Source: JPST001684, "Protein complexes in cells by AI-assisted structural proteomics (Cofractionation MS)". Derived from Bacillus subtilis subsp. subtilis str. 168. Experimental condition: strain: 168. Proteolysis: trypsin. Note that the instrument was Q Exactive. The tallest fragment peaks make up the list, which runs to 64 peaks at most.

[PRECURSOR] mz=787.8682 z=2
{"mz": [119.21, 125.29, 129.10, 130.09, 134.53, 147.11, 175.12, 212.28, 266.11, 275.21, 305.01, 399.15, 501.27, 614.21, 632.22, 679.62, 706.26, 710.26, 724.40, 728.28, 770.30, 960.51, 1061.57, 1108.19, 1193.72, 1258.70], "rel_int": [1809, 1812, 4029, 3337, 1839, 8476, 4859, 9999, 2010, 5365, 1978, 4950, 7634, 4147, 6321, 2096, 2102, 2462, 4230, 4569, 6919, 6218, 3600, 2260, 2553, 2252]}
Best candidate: (-17.03)-QTADDTGGNTEQVKK
Probability: 0.90
Monoisotopic mass: 1573.7220 Da
Precursor error: -0.1 ppm
Share of listed intensity explained: 35%
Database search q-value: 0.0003
Protein: Phage-like element PBSX protein XkdF (xkdF, P54326)
Taxon: Bacillus subtilis
Precursor neutral mass: 1573.722 Da
Peak assignments:
y(1) 147.11
y(2) 275.21
y(9) 960.51
y(10) 1061.57
b(4) 399.15
y(1)-H2O 129.10
y(1)-NH3 130.09
b(3)-H2O 266.11